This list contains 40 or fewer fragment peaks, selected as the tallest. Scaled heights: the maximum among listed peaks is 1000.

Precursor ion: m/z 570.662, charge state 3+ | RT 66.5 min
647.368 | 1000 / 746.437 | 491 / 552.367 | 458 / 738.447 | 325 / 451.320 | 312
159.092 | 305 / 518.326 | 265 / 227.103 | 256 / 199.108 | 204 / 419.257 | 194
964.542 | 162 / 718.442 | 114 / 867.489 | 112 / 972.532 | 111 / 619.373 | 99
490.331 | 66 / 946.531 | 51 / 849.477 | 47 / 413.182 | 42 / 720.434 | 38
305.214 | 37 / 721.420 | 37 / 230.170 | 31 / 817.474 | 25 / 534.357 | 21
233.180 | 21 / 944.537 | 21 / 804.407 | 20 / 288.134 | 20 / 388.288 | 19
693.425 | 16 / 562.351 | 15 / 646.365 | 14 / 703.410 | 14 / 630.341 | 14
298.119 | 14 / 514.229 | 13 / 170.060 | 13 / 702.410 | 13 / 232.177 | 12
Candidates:
1) [+304.2071]-NVEVPEWTK[+304.2071] - high
Modifications: a TMTpro tag on the N-terminus and a TMTpro tag on K9
Elemental formula: C66[13C]14H126N14[15N]4O22
Monoisotopic mass: 1708.9645 Da
Cleavages seen: 8 of 8
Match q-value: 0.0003
Protein match: AP-3 complex subunit beta (Ap3b2, A0ABK0LE23)
Location: 698-706
Taxon: Rattus norvegicus
Neutral mass: 1708.964 Da
Residues whose order the peaks leave open: none
Ion assignments: 159.092: W immonium, 199.108: int(PE-CO), 227.103: int(PE), 288.134: int(WT), 305.214: intact tag, 413.182: int(PEW), 419.257: b1, 451.320: y1, 490.331: a2, 514.229: int(PEWT), 518.326: b2, 534.357: y2-H2O, 552.367: y2, 619.373: a3, 630.341: b3-NH3, 646.365: y8(2+), 647.368: b3, 718.442: a4, 720.434: y3-H2O, 721.420: y3-NH3, 738.447: y3, 746.437: b4, 849.477: y4-H2O, 867.489: y4, 944.537: a6, 946.531: y5-H2O, 964.542: y5, 972.532: b6

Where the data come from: Species sampled: Rattus norvegicus. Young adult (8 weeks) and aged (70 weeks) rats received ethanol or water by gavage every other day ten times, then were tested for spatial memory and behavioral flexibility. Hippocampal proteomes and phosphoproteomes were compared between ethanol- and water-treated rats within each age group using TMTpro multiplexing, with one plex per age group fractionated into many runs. Experimental condition: material: hippocampus; time: aged (70 weeks old at start); tmt mix: ethanol gavage and water gavage rats; fraction: 2. The proteins had been digested by trypsin. Which instrument? Q Exactive HF.